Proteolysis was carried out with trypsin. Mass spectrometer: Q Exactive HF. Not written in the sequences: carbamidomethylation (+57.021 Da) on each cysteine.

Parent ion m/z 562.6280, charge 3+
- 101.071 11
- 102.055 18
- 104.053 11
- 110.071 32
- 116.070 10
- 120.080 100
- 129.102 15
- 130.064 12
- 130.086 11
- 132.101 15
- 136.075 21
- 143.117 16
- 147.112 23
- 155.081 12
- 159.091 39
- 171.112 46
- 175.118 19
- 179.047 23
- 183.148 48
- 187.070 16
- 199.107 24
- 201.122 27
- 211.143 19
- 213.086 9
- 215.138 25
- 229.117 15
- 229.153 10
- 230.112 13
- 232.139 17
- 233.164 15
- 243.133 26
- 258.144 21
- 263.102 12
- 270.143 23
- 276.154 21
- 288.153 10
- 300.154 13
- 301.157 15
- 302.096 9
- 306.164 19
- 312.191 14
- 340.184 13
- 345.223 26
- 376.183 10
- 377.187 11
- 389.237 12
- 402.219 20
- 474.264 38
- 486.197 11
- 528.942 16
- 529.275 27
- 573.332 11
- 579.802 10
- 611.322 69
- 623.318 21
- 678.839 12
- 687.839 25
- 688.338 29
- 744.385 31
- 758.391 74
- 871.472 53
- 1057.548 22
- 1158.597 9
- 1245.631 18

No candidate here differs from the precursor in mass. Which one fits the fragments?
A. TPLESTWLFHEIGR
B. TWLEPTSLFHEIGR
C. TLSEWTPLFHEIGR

Candidate A, TPLESTWLFHEIGR. Count of matched b and y ions: 18 for A, 8 for B and 9 for C.

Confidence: 0.99
What each peak is:
175.12 → y1 +R
232.14 → y2 +G
345.22 → y3 +I
474.26 → y4 +E
611.32 → y5 +H
306.16 → y5++
758.39 → y6 +F
871.47 → y7 +L
1057.55 → y8 +W
529.28 → y8++
1158.60 → y9 +T
579.80 → y9++
1245.63 → y10 +S
623.32 → y10++
687.84 → y11++ +E
744.39 → y12++ +L
528.94 → y13+++ +P
199.11 → b2 +TP
312.19 → b3 +L
678.84 → y11-H2O++
171.11 → a2
183.15 → PL-CO internal
211.14 → PL internal
215.14 → LE-CO internal
243.13 → LE internal
300.15 → EIG internal
340.18 → PLE internal
102.06 → immonium E
110.07 → immonium H
120.08 → immonium F
159.09 → immonium W
688.34 → y11++ iso1